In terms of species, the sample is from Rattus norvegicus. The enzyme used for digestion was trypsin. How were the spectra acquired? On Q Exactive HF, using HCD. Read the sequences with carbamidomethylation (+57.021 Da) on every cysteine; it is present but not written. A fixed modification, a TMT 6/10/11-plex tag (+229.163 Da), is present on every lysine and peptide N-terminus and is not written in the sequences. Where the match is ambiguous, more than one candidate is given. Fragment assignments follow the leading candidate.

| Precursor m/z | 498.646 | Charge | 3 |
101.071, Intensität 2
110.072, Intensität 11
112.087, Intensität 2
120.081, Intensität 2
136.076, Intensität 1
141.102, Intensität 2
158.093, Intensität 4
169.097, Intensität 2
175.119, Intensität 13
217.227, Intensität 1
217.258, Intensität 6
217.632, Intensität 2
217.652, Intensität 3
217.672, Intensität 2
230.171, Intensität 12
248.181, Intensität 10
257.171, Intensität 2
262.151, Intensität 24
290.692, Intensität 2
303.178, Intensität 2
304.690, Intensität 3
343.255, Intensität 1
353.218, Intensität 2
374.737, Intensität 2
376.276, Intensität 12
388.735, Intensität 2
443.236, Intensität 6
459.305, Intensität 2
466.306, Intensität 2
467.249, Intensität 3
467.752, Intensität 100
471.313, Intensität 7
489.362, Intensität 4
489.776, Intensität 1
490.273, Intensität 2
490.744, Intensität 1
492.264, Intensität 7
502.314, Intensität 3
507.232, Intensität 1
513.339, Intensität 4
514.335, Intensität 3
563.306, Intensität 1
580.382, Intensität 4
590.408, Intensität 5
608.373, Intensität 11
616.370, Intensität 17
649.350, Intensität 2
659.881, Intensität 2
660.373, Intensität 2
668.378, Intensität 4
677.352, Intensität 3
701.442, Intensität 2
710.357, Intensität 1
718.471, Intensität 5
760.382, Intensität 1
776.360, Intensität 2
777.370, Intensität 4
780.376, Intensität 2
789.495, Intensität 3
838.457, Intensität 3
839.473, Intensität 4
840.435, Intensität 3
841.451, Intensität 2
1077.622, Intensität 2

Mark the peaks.
mz,ion
376.276,y1
489.362,y2
590.408,y3
718.471,y4
343.255,b1
471.313,b2
608.373,b3
304.690,b3++
353.218,b4++
388.735,b5++
701.442,y4-NH3
580.382,a3
101.071,Q immonium
110.072,H immonium
230.171,whole tag

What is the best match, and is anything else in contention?
1. LQHPAQTLK (confidence 99%)

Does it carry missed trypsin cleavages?
None were missed.